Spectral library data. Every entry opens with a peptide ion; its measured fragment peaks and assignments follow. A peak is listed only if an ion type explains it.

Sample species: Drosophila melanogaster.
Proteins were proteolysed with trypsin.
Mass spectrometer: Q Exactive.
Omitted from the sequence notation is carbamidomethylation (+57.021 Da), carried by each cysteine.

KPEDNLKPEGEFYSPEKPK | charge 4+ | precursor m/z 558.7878
	102.055;7% imm(E)
	120.081;48% imm(F)
	129.103;73% y1-H2O
	130.086;3% y1-NH3
	136.076;100% imm(Y)
	147.113;12% y1
	226.155;16% b2
	227.103;25% b4-NH3 2+
	244.166;25% y2
	290.677;9% y5-H2O 2+
	299.683;28% y5 2+
	337.190;4% b3-H2O
	355.199;27% b3
	372.262;10% y3
	413.167;13% internal PEGE
	442.232;4% internal SPEK
	501.302;4% y4
	598.356;78% y5
	610.296;3% b11-H2O 2+
	619.307;23% b11 2+
	680.329;5% b6-NH3
	683.834;17% b12-H2O 2+
	685.395;46% y6
	692.840;33% b12 2+
	697.351;15% b6
	704.341;4% y12 2+
	723.295;3% internal PEGEFY
	825.439;3% b7
	848.446;4% y7
Confidence: probable

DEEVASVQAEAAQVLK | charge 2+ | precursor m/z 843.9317
	101.070;9% imm(Q)
	129.102;16% y1-H2O
	147.112;21% y1
	217.082;31% a2
	240.134;10% internal VAS-H2O
	245.077;71% b2
	258.145;26% internal VAS
	260.197;7% y2
	329.145;6% internal QAE
	356.109;7% b3-H2O
	374.119;100% b3
	386.201;34% internal ASVQ
	428.214;10% internal VQAE
	473.186;27% b4
	487.322;7% y4
	558.359;7% y5
	613.248;8% b6-H2O
	629.401;49% y6
	758.443;44% y7
	829.470;48% y8
	939.525;6% y9-H2O
	940.503;26% y9-NH3
	957.535;55% y9
	1056.600;22% y10
	1143.633;91% y11
	1214.671;58% y12
Confidence: confident

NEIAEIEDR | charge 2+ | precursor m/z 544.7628
	102.055;11% imm(E)
	158.092;3% y1-NH3
	175.119;27% y1
	216.098;30% a2
	226.081;15% b2-H2O
	244.092;47% b2
	290.145;14% y2
	357.177;17% b3
	532.268;16% y4
	661.324;13% y5
	732.350;82% y6
	845.442;100% y7
Confidence: confident

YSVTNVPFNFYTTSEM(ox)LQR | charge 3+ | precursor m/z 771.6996
	120.081;79% imm(F)
	136.076;100% imm(Y)
	175.119;24% y1
	216.098;17% internal TN
	217.133;12% internal PF-CO
	233.093;9% b2-H2O
	245.128;10% internal PF
	251.103;16% b2
	315.167;15% internal VTN
	332.160;22% b3-H2O
	359.171;50% internal PFN
	416.259;9% y3
	506.240;18% internal PFNF
	565.267;8% b5
	646.315;19% y10 2+
	647.304;8% b6-NH3
	664.325;23% b6
	692.347;9% y5
	715.370;10% y6-CH4SO
	779.365;37% y6
	880.415;60% y7
	917.465;49% y8-CH4SO
	981.465;69% y8
	1080.531;10% y9-CH4SO
	1144.531;18% y9
Confidence: confident